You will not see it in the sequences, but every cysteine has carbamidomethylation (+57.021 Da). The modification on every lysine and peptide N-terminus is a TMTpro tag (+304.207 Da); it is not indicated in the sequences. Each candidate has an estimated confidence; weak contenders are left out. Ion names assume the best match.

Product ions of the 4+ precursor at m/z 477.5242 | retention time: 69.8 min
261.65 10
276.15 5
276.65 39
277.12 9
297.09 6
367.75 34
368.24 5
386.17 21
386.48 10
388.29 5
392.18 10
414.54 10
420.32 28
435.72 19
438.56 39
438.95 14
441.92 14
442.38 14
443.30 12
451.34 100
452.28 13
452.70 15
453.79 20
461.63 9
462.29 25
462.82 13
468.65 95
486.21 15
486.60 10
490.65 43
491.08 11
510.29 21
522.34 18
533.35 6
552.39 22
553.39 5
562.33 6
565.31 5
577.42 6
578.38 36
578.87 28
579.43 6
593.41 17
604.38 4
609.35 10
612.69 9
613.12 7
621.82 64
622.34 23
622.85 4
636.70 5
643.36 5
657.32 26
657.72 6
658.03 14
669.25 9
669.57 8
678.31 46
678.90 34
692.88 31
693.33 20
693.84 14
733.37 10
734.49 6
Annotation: 451.34 is y1, 552.39 is y2, 462.82 is y6++, 420.32 is b1, 533.35 is b2, 604.38 is b3, 733.37 is b4, 578.38 is b8++, 621.82 is b9++, 678.31 is b10++, 452.28 is y1 13C, 553.39 is y2 13C
Best hit: DLAEHIGDSLTK
Confidence: near certain
Backbone bonds with an ion: 9 of 11
Organism: Streptomyces formicae

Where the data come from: The sample derives from Streptomyces formicae. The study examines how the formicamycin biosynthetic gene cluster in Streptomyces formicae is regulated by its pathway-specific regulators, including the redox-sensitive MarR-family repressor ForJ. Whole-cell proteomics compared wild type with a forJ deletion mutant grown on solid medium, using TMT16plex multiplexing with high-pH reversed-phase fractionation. Experimental condition: material: whole-cell biomass; medium: SFM agar; time: 5 days growth. Enzyme: trypsin. Spectra were acquired by CID fragmentation; the instrument was Orbitrap Eclipse. MS2 resolution: low (0.5 m/z tolerance).